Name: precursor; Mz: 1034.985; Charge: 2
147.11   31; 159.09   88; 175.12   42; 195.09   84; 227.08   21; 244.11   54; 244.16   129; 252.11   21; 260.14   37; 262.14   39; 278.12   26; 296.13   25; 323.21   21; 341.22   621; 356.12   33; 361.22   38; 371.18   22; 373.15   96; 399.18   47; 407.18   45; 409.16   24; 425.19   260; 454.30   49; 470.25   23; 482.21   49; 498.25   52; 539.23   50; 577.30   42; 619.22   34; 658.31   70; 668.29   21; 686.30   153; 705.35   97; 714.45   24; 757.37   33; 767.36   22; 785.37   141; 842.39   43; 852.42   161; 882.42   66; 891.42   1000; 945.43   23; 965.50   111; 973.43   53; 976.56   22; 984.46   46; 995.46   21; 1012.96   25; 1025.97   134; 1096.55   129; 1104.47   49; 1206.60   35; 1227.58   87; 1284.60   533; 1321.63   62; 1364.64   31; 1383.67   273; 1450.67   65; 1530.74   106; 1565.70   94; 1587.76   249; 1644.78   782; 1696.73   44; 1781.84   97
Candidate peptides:
1. TWHGGFVGMMIFGASEVSR - near certain
Mods: none; Elemental formula: C93H137N25O25S2; Monoisotopic mass: 2067.9659 Da; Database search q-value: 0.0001; Order not fixed by the main ion series: G13-A14, S15-E16, V17-S18
Annotation: [(159.09, "imm W"), (175.12, "y1+"), (195.09, "internal HG"), (252.11, "internal HGG"), (260.14, "a2+"), (361.22, "y3+"), (399.18, "internal HGGF"), (407.18, "b3-H2O+"), (425.19, "b3+"), (482.21, "b4+"), (539.23, "b5+"), (577.30, "y5+"), (658.31, "a6+"), (668.29, "b6-H2O+"), (686.30, "b6+"), (705.35, "y7+"), (757.37, "a7+"), (767.36, "b7-H2O+"), (785.37, "b7+"), (842.39, "b8+"), (852.42, "y8+"), (882.42, "y17-H2O++"), (891.42, "y17++"), (945.43, "a9+"), (965.50, "y9+"), (973.43, "b9+"), (984.46, "y18++"), (1025.97, "prec-H2O++"), (1096.55, "y10+"), (1104.47, "b10+"), (1227.58, "y11+"), (1284.60, "y12+"), (1383.67, "y13+"), (1530.74, "y14+"), (1587.76, "y15+"), (1644.78, "y16+"), (1781.84, "y17+")]

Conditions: Species of origin: Arabidopsis thaliana. Experimental condition: strain: PSB-D; material: cell suspension culture. The protease used was trypsin. Instrument = Q Exactive.